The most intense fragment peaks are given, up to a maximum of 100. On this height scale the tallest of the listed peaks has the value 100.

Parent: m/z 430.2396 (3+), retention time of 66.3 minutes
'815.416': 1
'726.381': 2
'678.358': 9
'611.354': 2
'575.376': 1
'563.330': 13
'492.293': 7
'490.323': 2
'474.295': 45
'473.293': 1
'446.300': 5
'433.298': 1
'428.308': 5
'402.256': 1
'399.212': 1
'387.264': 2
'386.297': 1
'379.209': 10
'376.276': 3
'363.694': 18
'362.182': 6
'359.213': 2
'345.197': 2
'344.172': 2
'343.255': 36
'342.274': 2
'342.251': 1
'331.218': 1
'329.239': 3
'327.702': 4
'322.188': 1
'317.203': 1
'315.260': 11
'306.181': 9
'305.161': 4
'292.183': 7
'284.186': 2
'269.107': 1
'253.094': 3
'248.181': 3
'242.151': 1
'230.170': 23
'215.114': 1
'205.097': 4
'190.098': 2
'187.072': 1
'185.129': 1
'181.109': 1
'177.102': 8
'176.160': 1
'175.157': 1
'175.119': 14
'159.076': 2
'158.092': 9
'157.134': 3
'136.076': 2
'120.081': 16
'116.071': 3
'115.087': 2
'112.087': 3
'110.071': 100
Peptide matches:
1. [+229.1629]-IMHDAIGFR 0.99
Modifications: a TMT 6/10/11-plex tag on the N-terminus; Share of listed intensity explained: 86%; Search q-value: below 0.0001; Observed mass: 1287.697 Da; Stretches of unproven order: none
Fragment annotation:
mz,ion
110.071,imm H
112.087,imm R-NH3
120.081,imm F
157.134,int AI-CO
158.092,y(1)-NH3+
159.076,int DA-CO
175.119,y(1)+
177.102,int GF-CO
185.129,int AI
187.072,int DA
205.097,int GF
230.170,cleaved tag
242.151,int AIG
253.094,int HD
269.107,int MH
305.161,y(2)-NH3+
306.181,b(3)++
315.260,a(1)+
322.188,y(2)+
343.255,b(1)+
362.182,y(3)-NH3+
363.694,b(4)++
379.209,y(3)+
399.212,b(5)++
446.300,a(2)+
474.295,b(2)+
492.293,y(4)+
563.330,y(5)+
611.354,b(3)+
678.358,y(6)+
726.381,b(4)+
815.416,y(7)+

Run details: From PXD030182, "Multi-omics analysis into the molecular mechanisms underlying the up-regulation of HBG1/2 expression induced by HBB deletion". The sample comes from Homo sapiens. Recorded for this sample: strain: HUDEP2; material: cells; mixed conditions: wild type and HBB knockout. Proteolysis: trypsin. Which instrument and fragmentation? LTQ Orbitrap and HCD.